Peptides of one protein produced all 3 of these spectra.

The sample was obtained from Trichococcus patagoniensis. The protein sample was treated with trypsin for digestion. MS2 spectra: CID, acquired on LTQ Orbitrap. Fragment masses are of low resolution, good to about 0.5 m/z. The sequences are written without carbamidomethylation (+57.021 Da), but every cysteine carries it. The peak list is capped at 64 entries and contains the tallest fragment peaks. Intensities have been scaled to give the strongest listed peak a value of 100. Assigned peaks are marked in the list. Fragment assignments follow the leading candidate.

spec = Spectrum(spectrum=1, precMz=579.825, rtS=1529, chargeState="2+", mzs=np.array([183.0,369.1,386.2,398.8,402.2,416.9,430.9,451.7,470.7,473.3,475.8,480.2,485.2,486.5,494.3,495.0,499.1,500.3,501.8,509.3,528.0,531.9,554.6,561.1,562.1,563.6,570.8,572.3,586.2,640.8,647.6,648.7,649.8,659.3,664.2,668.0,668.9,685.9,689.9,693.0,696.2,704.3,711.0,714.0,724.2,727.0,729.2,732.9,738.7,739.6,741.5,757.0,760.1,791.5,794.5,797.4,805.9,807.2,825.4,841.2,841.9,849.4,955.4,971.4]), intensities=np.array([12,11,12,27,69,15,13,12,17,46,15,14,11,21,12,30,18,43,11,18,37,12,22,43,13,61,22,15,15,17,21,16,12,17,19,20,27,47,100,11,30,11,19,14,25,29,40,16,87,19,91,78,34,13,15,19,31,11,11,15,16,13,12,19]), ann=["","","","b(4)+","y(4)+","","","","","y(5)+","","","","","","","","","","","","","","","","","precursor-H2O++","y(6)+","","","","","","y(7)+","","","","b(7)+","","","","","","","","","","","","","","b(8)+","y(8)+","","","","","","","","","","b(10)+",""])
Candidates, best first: {"GIDITSVAPTGK": 0.99}

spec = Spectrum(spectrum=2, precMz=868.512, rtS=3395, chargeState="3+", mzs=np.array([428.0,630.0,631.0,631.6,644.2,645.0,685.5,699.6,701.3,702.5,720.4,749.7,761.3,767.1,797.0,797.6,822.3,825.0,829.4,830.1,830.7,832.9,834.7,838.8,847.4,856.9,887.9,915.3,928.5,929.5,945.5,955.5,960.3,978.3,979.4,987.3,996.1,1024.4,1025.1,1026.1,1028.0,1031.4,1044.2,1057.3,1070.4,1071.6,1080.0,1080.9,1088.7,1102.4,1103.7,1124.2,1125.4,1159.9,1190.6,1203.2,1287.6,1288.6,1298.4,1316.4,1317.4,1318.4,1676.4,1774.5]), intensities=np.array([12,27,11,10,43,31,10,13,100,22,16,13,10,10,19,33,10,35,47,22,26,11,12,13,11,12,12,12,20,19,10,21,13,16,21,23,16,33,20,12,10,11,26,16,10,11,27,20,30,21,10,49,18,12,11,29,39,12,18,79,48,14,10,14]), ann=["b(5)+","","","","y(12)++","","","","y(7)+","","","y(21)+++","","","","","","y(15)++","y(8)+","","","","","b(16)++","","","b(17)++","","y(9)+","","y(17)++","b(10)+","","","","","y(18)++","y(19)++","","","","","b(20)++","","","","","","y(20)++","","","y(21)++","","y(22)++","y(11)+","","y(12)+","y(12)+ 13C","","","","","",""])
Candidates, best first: {"DVAAAQGTKLTFLPYVVKALAATVR": 0.99}

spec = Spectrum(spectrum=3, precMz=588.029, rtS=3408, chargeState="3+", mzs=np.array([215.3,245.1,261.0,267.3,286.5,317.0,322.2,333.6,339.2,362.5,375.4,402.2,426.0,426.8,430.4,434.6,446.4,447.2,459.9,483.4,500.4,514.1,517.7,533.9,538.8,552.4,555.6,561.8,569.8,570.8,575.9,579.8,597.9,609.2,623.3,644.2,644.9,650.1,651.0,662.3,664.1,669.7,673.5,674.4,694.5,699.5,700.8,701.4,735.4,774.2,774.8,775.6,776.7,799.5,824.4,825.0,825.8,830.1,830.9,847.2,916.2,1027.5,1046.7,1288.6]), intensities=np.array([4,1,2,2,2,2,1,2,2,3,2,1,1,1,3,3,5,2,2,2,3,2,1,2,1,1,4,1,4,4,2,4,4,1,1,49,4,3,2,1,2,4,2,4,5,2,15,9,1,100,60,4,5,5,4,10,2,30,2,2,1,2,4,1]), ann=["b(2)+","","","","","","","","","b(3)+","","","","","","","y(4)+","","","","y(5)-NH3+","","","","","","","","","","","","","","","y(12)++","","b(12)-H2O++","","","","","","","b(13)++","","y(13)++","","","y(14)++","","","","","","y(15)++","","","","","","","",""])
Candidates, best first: {"LTFLPYVVKALAATVR": 0.99}

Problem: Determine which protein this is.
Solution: Dihydrolipoamide acetyltransferase component of pyruvate dehydrogenase complex (C8U37_101219, A0A2T5IRD0).

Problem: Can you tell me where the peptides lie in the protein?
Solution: GIDITSVAPTGK (240-251), DVAAAQGTKLTFLPYVVKALAATVR (362-386), LTFLPYVVKALAATVR (371-386).

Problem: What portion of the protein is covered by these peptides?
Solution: 37 of 547 residues covered (7%).